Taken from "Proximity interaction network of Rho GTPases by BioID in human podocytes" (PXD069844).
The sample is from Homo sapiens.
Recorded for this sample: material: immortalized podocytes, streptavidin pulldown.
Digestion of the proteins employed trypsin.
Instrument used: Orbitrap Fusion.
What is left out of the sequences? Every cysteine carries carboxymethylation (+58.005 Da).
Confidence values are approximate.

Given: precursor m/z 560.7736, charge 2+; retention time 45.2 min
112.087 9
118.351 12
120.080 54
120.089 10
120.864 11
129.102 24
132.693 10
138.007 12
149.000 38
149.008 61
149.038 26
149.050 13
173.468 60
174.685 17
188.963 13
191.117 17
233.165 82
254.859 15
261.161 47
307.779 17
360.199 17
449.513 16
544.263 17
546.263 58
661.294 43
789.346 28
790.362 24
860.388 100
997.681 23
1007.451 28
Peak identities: 360.199 y3 +GQR, 546.263 y5 +GE, 661.294 y6 +D, 789.346 y7 +Q, 860.388 y8 +A, 1007.451 y9 +F, 261.161 b2 +IF, 233.165 a2, 112.087 immonium R-NH3, 120.080 immonium F
Plausible peptides:
1. IFAQDGEGQR | almost certain, 99%
Mods: none | Calculated monoisotopic mass: 1119.5309 Da | Precursor mass error: +1.6 ppm | Intensity explained: 52% | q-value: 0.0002 | Protein: Filamin-B (FLNB, O75369) | Protein positions: 682-691 | Organism: Homo sapiens | Stretches of unproven order: G6-E7, G8-R10